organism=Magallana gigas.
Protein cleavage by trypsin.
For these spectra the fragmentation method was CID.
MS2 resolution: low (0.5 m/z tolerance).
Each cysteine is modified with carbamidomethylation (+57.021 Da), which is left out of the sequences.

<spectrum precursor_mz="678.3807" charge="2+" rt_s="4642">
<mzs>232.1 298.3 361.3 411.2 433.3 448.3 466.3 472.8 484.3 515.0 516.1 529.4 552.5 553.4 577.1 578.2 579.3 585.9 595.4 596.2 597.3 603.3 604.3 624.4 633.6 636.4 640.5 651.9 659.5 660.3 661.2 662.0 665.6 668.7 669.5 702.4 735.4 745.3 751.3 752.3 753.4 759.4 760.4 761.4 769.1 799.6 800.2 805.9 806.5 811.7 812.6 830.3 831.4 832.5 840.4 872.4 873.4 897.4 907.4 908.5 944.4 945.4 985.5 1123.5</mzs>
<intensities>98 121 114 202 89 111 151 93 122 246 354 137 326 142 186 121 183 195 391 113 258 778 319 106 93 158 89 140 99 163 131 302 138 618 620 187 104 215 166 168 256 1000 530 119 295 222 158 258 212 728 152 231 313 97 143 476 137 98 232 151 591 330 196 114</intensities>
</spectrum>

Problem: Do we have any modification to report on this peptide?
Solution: None to report.

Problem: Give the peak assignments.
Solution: 516.1 is y5, 603.3 is y6 +S, 702.4 is y7 +V, 759.4 is y8 +G, 872.4 is y9 +L, 985.5 is y10 +I, 484.3 is b5, 597.3 is b6 +L, 753.4 is b8 +GV, 840.4 is b9 +S, 466.3 is b5-H2O, 579.3 is b6-H2O, 636.4 is b7-H2O, 735.4 is b8-H2O, 669.5 is parent-H2O++, 604.3 is y6 isotope, 760.4 is y8 isotope, 873.4 is y9 isotope

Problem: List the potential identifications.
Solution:
1. EAGLILGVSPSANK (prob. 99%)

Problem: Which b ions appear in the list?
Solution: b5, b6, b8 and b9.

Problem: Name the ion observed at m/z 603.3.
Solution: The ion at m/z 603.3 is y6, corresponding to the last 6 residues (SPSANK), charge 1+.

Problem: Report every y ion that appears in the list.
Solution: y5, y6, y7, y8, y9 and y10.